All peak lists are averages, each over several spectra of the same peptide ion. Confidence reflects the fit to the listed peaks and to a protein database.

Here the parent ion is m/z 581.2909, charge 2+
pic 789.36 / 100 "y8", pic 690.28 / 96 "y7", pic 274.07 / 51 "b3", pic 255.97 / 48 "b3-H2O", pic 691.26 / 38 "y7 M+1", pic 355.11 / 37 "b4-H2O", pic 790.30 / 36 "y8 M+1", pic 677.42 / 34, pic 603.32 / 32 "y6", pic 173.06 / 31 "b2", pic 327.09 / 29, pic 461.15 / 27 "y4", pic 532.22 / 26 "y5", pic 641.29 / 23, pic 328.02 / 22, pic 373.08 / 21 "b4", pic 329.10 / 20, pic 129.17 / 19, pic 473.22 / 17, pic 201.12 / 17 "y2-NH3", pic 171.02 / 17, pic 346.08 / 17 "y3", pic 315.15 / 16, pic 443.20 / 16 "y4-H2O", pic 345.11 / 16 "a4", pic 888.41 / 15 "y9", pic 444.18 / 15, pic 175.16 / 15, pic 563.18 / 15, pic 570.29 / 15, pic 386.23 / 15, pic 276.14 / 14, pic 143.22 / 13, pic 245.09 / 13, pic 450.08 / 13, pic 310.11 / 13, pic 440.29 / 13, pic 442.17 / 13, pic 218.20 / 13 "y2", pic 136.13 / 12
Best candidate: GDTVVSAADQAK
Assignment confidence: 99%
Modified residues: none | Calculated monoisotopic mass: 1160.5673 Da | Backbone bonds with an ion: 9 of 11 | Order taken from the database: G1-D2, A11-K12

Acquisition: Species sampled: Zea mays. The experiment used HCD for fragmentation. Low-resolution MS/MS; allow 0.5 m/z on fragment masses.